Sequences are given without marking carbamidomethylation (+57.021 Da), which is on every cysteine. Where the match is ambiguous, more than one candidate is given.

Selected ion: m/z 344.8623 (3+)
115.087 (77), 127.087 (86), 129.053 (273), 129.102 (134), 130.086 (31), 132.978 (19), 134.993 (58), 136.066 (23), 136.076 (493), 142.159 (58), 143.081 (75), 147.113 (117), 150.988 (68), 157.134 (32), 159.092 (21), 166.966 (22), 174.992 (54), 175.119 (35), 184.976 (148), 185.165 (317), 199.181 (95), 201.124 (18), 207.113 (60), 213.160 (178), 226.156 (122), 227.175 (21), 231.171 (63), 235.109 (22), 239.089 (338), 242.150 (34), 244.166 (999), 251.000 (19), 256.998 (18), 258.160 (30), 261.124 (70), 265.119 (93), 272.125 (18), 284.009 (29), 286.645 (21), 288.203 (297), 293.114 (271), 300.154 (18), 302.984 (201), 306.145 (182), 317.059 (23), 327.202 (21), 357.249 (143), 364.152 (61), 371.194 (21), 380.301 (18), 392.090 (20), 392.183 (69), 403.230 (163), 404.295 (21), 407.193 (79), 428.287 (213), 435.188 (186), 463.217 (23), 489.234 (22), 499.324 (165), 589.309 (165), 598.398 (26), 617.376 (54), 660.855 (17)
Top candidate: AAYQ(deam)VAALPK - 99%
Formula: C48H77N11O14
Calculated monoisotopic mass: 1031.5651 Da
Explained intensity: 48%
Backbone bonds with an ion: 8 of 9
Residues the ladder does not order: none
Peak annotations: y1 (147.113), y2 (244.166), y3 (357.249), y4 (428.287), y5 (499.324), y6 (598.398), b2 (143.081), b3 (306.145), b4 (435.188), y1-H2O (129.102), y1-NH3 (130.086), y2-H2O (226.156), a2 (115.087), a4 (407.193), internal-VAA (242.150), internal-Q(deam)VA (300.154), internal-AYQ(deam) (364.152), internal-Q(deam)VAA (371.194), internal-YQ(deam)V (392.183), internal-AYQ(deam)V (463.217), imm(Y) (136.076)

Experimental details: Sample origin: Homo sapiens. Proteins were proteolysed with trypsin. Acquired with HCD fragmentation.